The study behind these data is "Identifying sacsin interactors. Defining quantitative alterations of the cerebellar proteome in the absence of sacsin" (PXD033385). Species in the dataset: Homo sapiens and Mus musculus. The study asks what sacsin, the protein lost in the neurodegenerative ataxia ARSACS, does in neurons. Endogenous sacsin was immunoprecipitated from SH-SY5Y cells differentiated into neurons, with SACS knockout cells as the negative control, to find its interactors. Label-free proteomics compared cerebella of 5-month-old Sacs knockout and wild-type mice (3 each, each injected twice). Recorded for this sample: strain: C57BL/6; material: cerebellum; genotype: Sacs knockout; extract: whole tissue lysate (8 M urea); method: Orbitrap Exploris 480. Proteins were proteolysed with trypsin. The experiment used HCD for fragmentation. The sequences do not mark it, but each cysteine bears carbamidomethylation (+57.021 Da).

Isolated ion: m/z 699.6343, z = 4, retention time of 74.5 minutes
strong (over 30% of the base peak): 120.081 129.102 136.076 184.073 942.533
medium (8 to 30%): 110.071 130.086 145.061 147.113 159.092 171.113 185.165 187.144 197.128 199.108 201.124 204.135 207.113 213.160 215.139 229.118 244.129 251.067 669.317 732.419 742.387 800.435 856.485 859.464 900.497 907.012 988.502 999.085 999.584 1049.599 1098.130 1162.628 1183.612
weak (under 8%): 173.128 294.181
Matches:
1) SGVLDEPTIATILREVLEGLEYLHK, probability 0.99
PTMs: none
Formula: C126H207N31O40
Calculated mass: 2794.5117 Da
Precursor mass error: -1.3 ppm
Measured neutral mass: 2794.508 Da
Order not fixed by the main ion series: S1-G2, L4-D5, I12-L17, G19-H24
Peak annotations:
y1: 147.113
y7: 859.464
y8: 988.502
y14^2+: 856.485
y15^2+: 907.012
y16^2+: 942.533
y17^2+: 999.085
y18^2+: 1049.599
y19^2+: 1098.130
y19^3+: 732.419
y20^2+: 1162.628
b2: 145.061
b3: 244.129
y1-H2O: 129.102
y1-NH3: 130.086
imm H: 110.071
imm Y: 136.076